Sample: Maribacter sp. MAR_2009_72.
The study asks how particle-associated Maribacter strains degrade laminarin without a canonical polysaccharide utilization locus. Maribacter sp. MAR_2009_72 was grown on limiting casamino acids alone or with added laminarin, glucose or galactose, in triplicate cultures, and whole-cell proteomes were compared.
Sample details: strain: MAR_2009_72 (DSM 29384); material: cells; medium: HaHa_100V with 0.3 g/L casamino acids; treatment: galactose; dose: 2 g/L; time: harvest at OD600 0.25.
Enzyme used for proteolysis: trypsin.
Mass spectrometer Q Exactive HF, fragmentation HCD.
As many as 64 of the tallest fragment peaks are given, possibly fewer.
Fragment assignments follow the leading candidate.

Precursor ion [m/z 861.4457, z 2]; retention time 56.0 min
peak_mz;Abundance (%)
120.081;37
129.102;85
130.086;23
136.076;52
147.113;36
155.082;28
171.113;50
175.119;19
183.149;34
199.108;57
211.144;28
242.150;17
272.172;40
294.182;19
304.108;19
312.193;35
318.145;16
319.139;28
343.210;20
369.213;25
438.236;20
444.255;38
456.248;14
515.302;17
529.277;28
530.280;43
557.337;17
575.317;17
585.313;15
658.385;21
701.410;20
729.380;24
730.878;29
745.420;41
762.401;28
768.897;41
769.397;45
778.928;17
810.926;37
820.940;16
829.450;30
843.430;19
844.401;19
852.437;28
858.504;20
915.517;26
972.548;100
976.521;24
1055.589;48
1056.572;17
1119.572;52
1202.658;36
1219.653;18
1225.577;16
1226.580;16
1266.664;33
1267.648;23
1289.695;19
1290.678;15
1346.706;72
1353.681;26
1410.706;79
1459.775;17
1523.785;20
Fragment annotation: 972.548 is y10, 1410.706 is y14, 1346.706 is y14-CH4SO, 199.108 is b2, 1119.572 is y11, 171.113 is a2, 1055.589 is y11-CH4SO, 745.420 is y7, 272.172 is y2, 444.255 is y4, 810.926 is y16(2+), 120.081 is immonium F, 1202.658 is y12-CH4SO, 312.193 is b3, 183.149 is int(PI-CO), 1266.664 is y12, 829.450 is parent-CH4SO(2+), 762.401 is y15(2+), 852.437 is parent-H2O(2+), 211.144 is int(PI), 915.517 is y9, 1353.681 is y13, 369.213 is b4, 658.385 is y6, 343.210 is y3, 438.236 is b5-H2O, 858.504 is y8, 1523.785 is y15, 294.182 is b3-H2O, 175.119 is y1, 778.928 is y16-CH4SO(2+), 557.337 is y5, 585.313 is b6-H2O, 456.248 is b5
Candidate: TPIGSFM[Oxidation]GGLSTITAPR [firm]
Calculated monoisotopic mass: 1720.8818 Da
Precursor error: -2.9 ppm
Backbone bonds with an ion: 16 of 16
Precursor neutral mass: 1720.877 Da
Residues the ladder does not order: none